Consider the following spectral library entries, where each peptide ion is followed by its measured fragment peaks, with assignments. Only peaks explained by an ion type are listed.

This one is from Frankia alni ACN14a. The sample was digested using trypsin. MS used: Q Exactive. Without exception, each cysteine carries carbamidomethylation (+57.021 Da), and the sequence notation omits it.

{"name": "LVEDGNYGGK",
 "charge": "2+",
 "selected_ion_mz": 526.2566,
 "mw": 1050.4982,
 "mzs": [84.045, 86.097, 129.103, 136.076, 147.113, 172.072, 185.165, 201.124, 204.134, 213.160, 229.119, 261.156, 416.140, 424.219, 538.266, 578.261, 595.284, 710.310, 821.341, 839.354, 938.428],
 "intensities": [18, 543, 38, 127, 22, 16, 999, 36, 42, 243, 31, 162, 21, 102, 21, 15, 144, 157, 125, 396, 57],
 "assignment": ["imm(E-H2O)", "imm(L/I)", "y1-H2O", "imm(Y)", "y1", "internal-GN", "a2", "internal-VE-CO", "y2", "b2", "internal-VE", "y3", "internal-EDGN", "y4", "y5", "y6-NH3", "y6", "y7", "y8-H2O", "y8", "y9"]}
Estimated confidence: very strong, 99%

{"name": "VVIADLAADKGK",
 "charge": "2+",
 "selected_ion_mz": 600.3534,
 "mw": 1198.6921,
 "mzs": [84.082, 86.097, 129.102, 130.087, 147.113, 157.134, 171.149, 185.129, 185.165, 199.144, 204.135, 213.160, 244.129, 284.196, 300.155, 312.228, 332.229, 371.192, 383.267, 399.223, 409.223, 444.740, 447.257, 498.293, 501.285, 518.293, 550.820, 589.330, 702.414, 817.441, 888.478, 1001.563],
 "intensities": [41, 415, 130, 35, 39, 103, 999, 138, 103, 920, 76, 66, 42, 37, 204, 172, 204, 101, 35, 40, 39, 72, 88, 53, 243, 163, 42, 242, 202, 364, 600, 509],
 "assignment": ["imm(K-NH3)", "imm(L/I)", "y1-H2O", "y1-NH3", "y1", "internal-IA-CO", "a2", "internal-IA", "internal-VI-CO", "b2", "y2", "internal-VI", "internal-DK", "internal-VIA", "internal-IAD", "b3", "y3", "internal-ADLA", "b4", "internal-VIAD", "y8²⁺", "y9²⁺", "y4", "b5", "y10²⁺", "y5", "y11²⁺", "y6", "y7", "y8", "y9", "y10"]}
Estimated confidence: very strong, 99%

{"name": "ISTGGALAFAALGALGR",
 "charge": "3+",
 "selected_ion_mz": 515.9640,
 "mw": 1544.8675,
 "mzs": [120.081, 143.118, 157.133, 158.093, 171.113, 173.129, 175.119, 185.128, 191.118, 201.124, 215.114, 219.113, 232.140, 242.150, 328.201, 345.222, 416.262, 469.242, 473.283, 487.247, 586.369, 653.359, 657.406, 671.370, 728.442, 818.441, 875.514, 946.555],
 "intensities": [558, 62, 76, 51, 60, 85, 188, 48, 46, 88, 62, 55, 85, 65, 63, 147, 142, 44, 999, 42, 302, 46, 270, 109, 151, 47, 78, 49],
 "assignment": ["imm(F)", "internal-LG-CO", "internal-AL-CO", "y1-NH3", "internal-LG", "a2", "y1", "internal-AL", "internal-AF-CO", "b2", "y2-NH3", "internal-AF", "y2", "internal-GAL", "y3-NH3", "y3", "y4", "b6-H2O", "y5", "b6", "y6", "b8-H2O", "y7", "b8", "y8", "b9", "y9", "y10"]}
Estimated confidence: very strong, 99%

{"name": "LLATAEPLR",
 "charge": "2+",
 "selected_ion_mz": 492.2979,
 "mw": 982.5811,
 "mzs": [70.066, 86.097, 145.097, 157.134, 173.093, 175.119, 185.129, 199.181, 227.175, 368.229, 370.207, 385.256, 514.300, 585.336, 686.383, 739.408, 757.420, 870.504],
 "intensities": [93, 999, 51, 52, 70, 278, 57, 866, 430, 89, 61, 235, 95, 200, 287, 80, 857, 64],
 "assignment": ["imm(P)", "imm(L/I)", "internal-AT-CO", "internal-LA-CO", "internal-AT", "y1", "internal-LA", "a2", "b2", "y3-NH3", "y7-H2O²⁺", "y3", "y4", "y5", "y6", "y7-H2O", "y7", "y8"]}
Estimated confidence: very strong, 99%

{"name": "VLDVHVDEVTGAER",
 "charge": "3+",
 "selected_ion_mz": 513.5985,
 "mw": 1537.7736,
 "mzs": [110.072, 175.119, 185.165, 201.123, 209.140, 213.160, 237.135, 304.161, 352.162, 375.199, 432.220, 451.229, 465.246, 533.268, 556.770, 564.315, 606.305, 632.336, 663.816, 720.360, 761.379, 778.409, 876.406, 907.454, 975.475, 1112.534],
 "intensities": [568, 459, 999, 101, 218, 198, 431, 94, 564, 97, 659, 162, 192, 920, 658, 166, 183, 208, 276, 251, 253, 96, 910, 348, 755, 116],
 "assignment": ["imm(H)", "y1", "a2", "internal-VT", "internal-VH-CO", "b2", "internal-VH", "y2", "internal-DVH", "y3", "y4", "internal-DVHV", "internal-LDVH", "y5", "y10²⁺", "b5", "y11²⁺", "y6", "y12²⁺", "y13²⁺", "y7", "b7", "y8", "b8", "y9", "y10"]}
Estimated confidence: very strong, 99%